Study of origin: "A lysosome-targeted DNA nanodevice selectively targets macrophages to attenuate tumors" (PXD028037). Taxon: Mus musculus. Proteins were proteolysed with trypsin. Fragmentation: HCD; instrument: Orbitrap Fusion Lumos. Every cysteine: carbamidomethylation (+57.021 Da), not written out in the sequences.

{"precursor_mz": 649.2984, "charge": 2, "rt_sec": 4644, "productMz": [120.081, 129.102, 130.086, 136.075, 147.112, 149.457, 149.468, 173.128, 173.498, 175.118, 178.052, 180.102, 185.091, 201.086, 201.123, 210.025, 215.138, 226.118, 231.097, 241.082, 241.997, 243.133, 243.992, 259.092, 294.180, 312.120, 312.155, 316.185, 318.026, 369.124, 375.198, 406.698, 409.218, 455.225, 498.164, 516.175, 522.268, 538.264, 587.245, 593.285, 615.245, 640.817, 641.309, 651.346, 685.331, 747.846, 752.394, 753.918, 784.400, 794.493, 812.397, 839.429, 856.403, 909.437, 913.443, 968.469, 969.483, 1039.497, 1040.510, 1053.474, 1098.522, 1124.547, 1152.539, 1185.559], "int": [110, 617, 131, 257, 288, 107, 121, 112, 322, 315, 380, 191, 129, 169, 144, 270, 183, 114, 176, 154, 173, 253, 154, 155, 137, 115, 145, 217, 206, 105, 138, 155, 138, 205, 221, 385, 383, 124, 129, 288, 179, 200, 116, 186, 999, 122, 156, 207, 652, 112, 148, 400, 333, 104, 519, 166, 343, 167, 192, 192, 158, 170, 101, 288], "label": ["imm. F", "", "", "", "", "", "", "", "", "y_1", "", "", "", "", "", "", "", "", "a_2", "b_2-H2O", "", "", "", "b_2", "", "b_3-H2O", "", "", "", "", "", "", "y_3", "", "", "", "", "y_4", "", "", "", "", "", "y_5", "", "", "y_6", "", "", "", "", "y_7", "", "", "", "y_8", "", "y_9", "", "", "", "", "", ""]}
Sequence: EEAESTLQ[Deamidated]SFR
ID confidence: 0.99
Formula: C54H84N14O23; Calculated mass: 1296.5834 Da; Mass error: -0.9 ppm; Intensity explained: 16%; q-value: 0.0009; Precursor neutral mass: 1296.582 Da; Stretches of unproven order: S9-F10